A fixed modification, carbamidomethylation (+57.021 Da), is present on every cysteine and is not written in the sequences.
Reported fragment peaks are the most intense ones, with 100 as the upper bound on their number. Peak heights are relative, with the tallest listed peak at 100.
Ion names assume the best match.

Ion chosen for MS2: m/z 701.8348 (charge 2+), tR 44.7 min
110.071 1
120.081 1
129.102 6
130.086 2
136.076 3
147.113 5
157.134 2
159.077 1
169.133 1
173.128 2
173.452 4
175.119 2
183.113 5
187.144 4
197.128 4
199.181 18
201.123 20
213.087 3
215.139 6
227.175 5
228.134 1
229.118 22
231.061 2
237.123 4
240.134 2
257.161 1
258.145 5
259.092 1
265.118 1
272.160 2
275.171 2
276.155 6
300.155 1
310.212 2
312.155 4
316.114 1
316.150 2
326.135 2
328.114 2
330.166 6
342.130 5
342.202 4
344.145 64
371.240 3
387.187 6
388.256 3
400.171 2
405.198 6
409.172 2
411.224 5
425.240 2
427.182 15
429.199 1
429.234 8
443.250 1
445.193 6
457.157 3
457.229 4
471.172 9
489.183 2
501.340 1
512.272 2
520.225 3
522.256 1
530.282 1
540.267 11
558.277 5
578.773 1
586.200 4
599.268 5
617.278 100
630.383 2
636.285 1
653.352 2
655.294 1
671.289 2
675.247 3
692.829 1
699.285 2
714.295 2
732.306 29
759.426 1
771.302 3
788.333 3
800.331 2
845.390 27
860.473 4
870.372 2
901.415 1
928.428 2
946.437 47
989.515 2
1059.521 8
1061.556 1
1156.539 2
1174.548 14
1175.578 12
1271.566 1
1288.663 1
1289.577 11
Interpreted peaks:
y(1)-18 129.102
y(1)-17 130.086
y(1) 147.113
int LT-28 187.144
int LT-18 197.128
a(2) 201.123
int DP 213.087
int LT 215.139
b(2) 229.118
int DD 231.061
y(2)-18 258.145
int EE 259.092
y(2) 276.155
int DLT-18 312.155
a(3) 316.150
b(3)-18 326.135
int DPD 328.114
int DLT 330.166
int PDE 342.130
b(3) 344.145
y(3)-18 387.187
y(3) 405.198
a(4) 429.234
int DLTI 443.250
int DDLT 445.193
int DPDE 457.157
b(4) 457.229
int PDEE 471.172
y(4) 520.225
a(5) 530.282
b(5)-18 540.267
b(5) 558.277
y(10)-18^2 578.773
y(5)-18 599.268
y(5) 617.278
y(11)-18^2 636.285
b(6)-18 653.352
parent-18^2 692.829
y(6)-18 714.295
y(6) 732.306
y(7) 845.390
y(8)-18 928.428
y(8) 946.437
y(9) 1059.521
y(10)-18 1156.539
y(10) 1174.548
y(11)-18 1271.566
y(11) 1289.577
Sequence: IDDLTIDPDEEK (0.99)
Formula: C59H95N13O26; Theoretical neutral mass: 1401.6511 Da; Mass error: +2.8 ppm; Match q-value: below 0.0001; Protein match: Two-component system response regulator (SMUL_0314, A0AA86AJC0); Protein positions: 126-137; Organism: Sulfurospirillum multivorans; Neutral mass: 1401.655 Da; Stretches of unproven order: none
Further peaks fit a co-eluting peptide: IIDAETEEIIQK (2+), giving b(2) 227.175, y(2) 275.171, b(3) 342.202, y(3) 388.256, y(4) 501.340, y(5) 630.383, y(6) 759.426, y(7) 860.473, b(8) 901.415, y(8) 989.515, y(10) 1175.578, y(11) 1288.663

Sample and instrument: The study covers Sulfurospirillum multivorans and Sulfurospirillum cavolei NBRC 109482. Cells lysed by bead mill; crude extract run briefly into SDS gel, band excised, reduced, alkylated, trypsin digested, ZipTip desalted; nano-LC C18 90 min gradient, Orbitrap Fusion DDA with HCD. Conditions of this sample: material: cells; extract: crude extract, short SDS gel cleanup. Protease used: trypsin. Fragmentation: HCD; instrument: Orbitrap Fusion.